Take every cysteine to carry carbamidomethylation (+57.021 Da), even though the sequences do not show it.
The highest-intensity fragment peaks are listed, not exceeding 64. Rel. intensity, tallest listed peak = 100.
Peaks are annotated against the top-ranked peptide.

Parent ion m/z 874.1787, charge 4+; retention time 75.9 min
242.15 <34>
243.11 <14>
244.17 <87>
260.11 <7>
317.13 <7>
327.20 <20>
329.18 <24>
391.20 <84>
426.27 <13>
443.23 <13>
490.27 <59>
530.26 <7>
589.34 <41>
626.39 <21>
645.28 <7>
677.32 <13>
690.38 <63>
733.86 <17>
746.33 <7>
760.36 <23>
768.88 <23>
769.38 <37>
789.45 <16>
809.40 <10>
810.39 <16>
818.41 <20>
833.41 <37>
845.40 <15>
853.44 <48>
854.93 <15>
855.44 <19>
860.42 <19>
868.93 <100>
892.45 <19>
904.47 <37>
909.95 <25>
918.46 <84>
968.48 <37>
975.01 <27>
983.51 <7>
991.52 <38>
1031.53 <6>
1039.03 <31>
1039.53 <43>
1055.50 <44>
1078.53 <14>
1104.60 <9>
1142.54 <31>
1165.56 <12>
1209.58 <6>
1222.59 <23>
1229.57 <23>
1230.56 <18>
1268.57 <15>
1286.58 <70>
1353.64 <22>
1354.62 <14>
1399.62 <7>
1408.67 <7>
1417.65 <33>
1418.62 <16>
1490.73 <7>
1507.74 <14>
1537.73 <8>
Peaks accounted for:
y2 +PK	244.17
y3 +M(ox)	391.20
y4 +V	490.27
y5 +V	589.34
y6 +T	690.38
y7 +Y	853.44
y8 +D	968.48
y9 +S	1055.50
y10 +S	1142.54
y11 +S	1229.57
y12 +G	1286.58
y13 +M	1417.65
b3 +TVQ	329.18
b4 +N	443.23
b5 +S	530.26
b6 +D	645.28
b7 +T	746.33
b8 +V	845.40
b12	1353.64
b12++	677.32
b13++ +L	733.86
b14 +A	1537.73
b14++	769.38
b15++ +Q	833.41
b16++ +A	868.93
b17++ +V	918.46
b18++ +I	975.01
b19++ +Q	1039.03
y3-CH4SO	327.20
y4-CH4SO	426.27
y6-CH4SO	626.39
y7-CH4SO	789.45
y8-CH4SO	904.47
y12-CH4SO	1222.59
y12-H2O	1268.57
y13-H2O	1399.62
b16-NH3++	860.42
b17-NH3++	909.95
internal IQ	242.15
internal QN	243.11
internal QM	260.11
internal QMG	317.13
b19++ iso1	1039.53
Top hit: TVQNSDTVKNHELAQAVIQMGSSSDYTVVM(ox)PK (0.99)
Elemental formula: C147H241N41O53S2
Precursor mass error: -0.2 ppm
Backbone bonds with an ion: 25 of 31
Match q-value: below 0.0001
From protein: Maltose/maltodextrin ABC transporter, sugar-binding protein MalX (malX, Q8DT28)
Residues: 341-372
Observed mass: 3492.686 Da

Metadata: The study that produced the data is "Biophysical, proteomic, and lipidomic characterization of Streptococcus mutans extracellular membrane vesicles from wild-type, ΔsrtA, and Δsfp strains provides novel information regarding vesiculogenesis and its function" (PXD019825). This sample is of Streptococcus mutans serotype C origin. The protein sample was treated with trypsin for digestion. Source instrument: Q Exactive HF.